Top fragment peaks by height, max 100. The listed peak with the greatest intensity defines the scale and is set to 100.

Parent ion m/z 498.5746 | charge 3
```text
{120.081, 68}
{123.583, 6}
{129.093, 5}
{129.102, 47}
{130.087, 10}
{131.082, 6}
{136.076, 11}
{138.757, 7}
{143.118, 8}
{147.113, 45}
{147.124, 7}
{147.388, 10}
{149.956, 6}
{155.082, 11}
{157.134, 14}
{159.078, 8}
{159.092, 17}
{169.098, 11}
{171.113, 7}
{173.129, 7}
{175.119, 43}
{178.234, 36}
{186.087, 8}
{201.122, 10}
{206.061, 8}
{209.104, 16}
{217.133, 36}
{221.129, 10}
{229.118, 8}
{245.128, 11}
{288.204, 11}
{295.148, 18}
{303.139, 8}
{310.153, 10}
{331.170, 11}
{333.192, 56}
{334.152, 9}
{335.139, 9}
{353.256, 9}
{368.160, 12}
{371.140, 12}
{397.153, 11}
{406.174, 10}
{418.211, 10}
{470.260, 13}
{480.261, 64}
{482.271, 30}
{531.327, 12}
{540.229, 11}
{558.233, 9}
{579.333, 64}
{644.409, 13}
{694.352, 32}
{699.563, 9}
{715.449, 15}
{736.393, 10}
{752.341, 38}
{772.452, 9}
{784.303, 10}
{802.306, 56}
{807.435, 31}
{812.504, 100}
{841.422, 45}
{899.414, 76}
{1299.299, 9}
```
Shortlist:
#1 AHTM(ox)TEDIVFWK, probability 0.99
Modifications: oxidation on M4 | Formula: C68H100N16O20S | Theoretical neutral mass: 1492.7021 Da | Precursor mass error: -0.1 ppm | Intensity explained: 39% | Cleavages seen: 9 of 11 | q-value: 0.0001 | Precursor neutral mass: 1492.702 Da
Fragment annotation: 147.113 [y1]; 333.192 [y2]; 480.261 [y3]; 579.333 [y4]; 807.435 [y6]; 209.104 [b2]; 310.153 [b3]; 558.233 [b5]; 802.306 [b7]; 129.102 [y1-H2O]; 130.087 [y1-NH3]; 540.229 [b5-H2O]; 335.139 [b6-H2O++]; 784.303 [b7-H2O]; 120.081 [Imm-F]; 159.092 [Imm-W]

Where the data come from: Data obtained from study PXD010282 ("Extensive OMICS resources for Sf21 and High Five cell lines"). The study covers Spodoptera frugiperda and Trichoplusia ni. Protease for the digest: trypsin. Charge deconvolution was applied to those fragments whose charge was readable.